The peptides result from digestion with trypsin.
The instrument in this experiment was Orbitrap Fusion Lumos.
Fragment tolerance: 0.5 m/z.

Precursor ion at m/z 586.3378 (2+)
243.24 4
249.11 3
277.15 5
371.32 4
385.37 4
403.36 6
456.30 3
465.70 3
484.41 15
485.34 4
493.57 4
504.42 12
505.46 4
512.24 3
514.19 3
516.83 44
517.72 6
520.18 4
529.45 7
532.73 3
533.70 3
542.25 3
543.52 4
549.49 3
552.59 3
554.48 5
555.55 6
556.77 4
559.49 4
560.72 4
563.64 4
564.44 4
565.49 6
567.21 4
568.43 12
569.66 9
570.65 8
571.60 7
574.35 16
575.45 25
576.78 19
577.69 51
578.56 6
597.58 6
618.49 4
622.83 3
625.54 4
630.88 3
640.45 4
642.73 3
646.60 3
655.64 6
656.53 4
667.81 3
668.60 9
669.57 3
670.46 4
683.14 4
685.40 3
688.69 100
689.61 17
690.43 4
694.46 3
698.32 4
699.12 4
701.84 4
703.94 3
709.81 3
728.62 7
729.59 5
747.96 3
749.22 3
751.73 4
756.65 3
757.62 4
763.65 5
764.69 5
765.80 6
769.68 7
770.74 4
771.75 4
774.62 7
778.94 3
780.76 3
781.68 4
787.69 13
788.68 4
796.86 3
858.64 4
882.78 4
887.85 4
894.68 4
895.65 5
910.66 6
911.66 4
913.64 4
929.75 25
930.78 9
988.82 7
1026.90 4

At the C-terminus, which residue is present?
Arginine (R).

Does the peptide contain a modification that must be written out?
No, none to report.

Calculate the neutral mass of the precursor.
Subtract 1.00728 from the m/z and multiply the result by 2: 1170.661 Da.

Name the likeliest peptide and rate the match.
1. IEAAVLATLDR | 0.99

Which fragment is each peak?
- b2, 243.24
- y3, 403.36
- b5, 484.41
- b5 isotope, 485.34
- y4, 504.42
- y4 isotope, 505.46
- y5, 575.45
- parent-H2O²⁺, 577.69
- b6, 597.58
- b7, 668.60
- b7 isotope, 669.57
- y6, 688.69
- y6 isotope, 689.61
- y7, 787.69
- y7 isotope, 788.68
- y8, 858.64
- b9, 882.78
- y9, 929.75
- y9 isotope, 930.78

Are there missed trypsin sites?
None were missed.